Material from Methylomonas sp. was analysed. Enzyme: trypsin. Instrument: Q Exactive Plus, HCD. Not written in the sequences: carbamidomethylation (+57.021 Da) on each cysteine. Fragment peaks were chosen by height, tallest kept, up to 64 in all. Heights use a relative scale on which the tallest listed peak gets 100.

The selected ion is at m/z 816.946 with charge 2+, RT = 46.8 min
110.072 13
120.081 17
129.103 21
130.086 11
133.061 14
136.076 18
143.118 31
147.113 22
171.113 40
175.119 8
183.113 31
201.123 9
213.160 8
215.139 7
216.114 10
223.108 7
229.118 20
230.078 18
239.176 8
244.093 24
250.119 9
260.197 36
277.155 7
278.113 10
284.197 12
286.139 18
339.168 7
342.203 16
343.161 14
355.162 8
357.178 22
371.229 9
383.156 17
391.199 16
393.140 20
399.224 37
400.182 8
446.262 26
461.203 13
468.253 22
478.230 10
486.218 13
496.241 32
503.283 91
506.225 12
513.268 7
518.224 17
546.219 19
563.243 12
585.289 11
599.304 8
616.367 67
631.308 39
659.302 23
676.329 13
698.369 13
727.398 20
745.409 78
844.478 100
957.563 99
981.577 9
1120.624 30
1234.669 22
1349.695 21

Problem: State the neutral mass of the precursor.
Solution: Multiplying (m/z − 1.00728) by 2 gives a neutral mass of 1631.877 Da.

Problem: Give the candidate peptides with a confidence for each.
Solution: LGLDNYLVEIGGELK (99%)

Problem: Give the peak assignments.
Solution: y1-H2O 129.103; y1-NH3 130.086; imm. Y 136.076; a2 143.118; y1 147.113; b2 171.113; internal LD-CO 201.123; internal LV 213.160; internal LD 229.118; internal DN 230.078; internal GGE 244.093; internal NY-CO 250.119; y2 260.197; internal YL 277.155; internal NY 278.113; b3 284.197; internal GLD 286.139; internal LVE 342.203; internal LDN 343.161; internal EIGG 357.178; y3-H2O 371.229; internal NYL 391.199; internal DNY 393.140; b4 399.224; internal GLDN 400.182; y4 446.262; b5-NH3 496.241; y5 503.283; internal LDNY 506.225; b5 513.268; y6 616.367; b6-NH3 659.302; b6 676.329; y7-H2O 727.398; y7 745.409; y8 844.478; y9 957.563; y10 1120.624; y11 1234.669; y12 1349.695